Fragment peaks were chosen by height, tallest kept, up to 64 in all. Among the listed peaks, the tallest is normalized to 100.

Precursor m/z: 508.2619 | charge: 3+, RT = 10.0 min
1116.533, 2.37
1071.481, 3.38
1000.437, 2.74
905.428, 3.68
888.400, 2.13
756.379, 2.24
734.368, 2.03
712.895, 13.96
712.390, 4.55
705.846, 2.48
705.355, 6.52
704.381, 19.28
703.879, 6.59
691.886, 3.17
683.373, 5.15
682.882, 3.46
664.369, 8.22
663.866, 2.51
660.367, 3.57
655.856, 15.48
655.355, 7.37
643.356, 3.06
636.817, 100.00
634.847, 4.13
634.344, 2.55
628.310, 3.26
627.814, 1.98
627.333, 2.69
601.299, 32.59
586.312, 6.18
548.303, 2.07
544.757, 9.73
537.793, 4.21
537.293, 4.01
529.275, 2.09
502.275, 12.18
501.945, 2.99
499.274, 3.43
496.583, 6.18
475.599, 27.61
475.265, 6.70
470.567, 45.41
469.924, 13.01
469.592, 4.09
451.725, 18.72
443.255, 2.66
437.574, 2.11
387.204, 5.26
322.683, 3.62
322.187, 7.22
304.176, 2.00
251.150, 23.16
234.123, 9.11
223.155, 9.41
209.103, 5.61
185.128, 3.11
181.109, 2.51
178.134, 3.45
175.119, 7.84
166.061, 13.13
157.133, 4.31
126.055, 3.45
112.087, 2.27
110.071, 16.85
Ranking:
1. LHALADEEQANRR: 99%
Modified residues: none
Calculated mass: 1521.7648 Da
Error: -0.6 ppm
Precursor neutral mass: 1521.764 Da
Stretches of unproven order: A5-D6, Q9-R12
Peak assignments:
mz,ion
110.071,imm(H)
112.087,imm(R-NH3)
157.133,int AL-CO
175.119,y1
181.109,int HA-CO
185.128,int AL
209.103,int HA
223.155,a2
251.150,b2
304.176,b3-H2O
322.187,b3
322.683,y5^2
387.204,y6^2
451.725,y7^2
470.567,y12^3
499.274,y4-NH3
544.757,y9^2
601.299,y10^2
627.333,y5-NH3
627.814,y11-H2O^2
628.310,y11-NH3^2
636.817,y11^2
756.379,y6-NH3
1000.437,y8-NH3
1071.481,y9-NH3

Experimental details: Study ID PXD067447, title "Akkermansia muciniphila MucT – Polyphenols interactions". The sample was sourced from Akkermansia muciniphila ATCC BAA-835. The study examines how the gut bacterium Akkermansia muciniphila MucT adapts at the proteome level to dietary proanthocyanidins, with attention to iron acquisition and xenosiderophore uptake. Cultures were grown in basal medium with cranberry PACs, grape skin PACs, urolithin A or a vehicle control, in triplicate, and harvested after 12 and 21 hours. Sample conditions: strain: MucT (ATCC BAA-835); material: cells; medium: basal medium; treatment: vehicle control; time: 21 h. Digest: trypsin. Peptides were fragmented with HCD and the spectra were recorded on Orbitrap Exploris 480.